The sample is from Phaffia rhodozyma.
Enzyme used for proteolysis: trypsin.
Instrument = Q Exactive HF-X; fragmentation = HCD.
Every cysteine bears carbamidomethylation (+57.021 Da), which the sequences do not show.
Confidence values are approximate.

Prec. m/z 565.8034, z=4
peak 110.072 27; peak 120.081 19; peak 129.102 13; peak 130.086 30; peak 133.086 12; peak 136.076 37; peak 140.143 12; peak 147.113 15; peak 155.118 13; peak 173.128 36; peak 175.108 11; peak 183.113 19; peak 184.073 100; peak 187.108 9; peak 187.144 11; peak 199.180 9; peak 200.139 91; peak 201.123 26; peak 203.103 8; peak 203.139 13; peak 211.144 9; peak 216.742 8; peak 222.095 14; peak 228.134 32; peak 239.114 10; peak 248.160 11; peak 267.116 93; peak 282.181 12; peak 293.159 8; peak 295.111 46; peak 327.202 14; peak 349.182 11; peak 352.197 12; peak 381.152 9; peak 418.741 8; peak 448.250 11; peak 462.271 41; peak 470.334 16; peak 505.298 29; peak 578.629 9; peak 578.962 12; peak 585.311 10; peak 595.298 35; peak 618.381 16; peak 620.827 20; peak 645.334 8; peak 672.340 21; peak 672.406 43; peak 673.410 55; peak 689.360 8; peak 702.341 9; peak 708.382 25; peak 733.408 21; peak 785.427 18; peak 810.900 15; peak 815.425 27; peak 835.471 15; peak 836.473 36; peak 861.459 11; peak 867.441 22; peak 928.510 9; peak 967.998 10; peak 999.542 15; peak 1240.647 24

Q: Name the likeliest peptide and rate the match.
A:
  NLVSLIDQHPNMILSHVSSR [very high]

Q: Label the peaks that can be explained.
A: 349.18 is y3 +SSR; 448.25 is y4 +V; 585.31 is y5 +H; 293.16 is y5++; 672.34 is y6 +S; 785.43 is y7 +L; 1240.65 is y11; 620.83 is y11++; 689.36 is y12++ +H; 810.90 is y14++ +DQ; 867.44 is y15++ +I; 578.63 is y15+++; 645.33 is y17+++ +SL; 228.13 is b2 +NL; 327.20 is b3 +V; 200.14 is a2; 381.15 is int(DQH); 110.07 is imm H; 578.96 is y15+++ isotope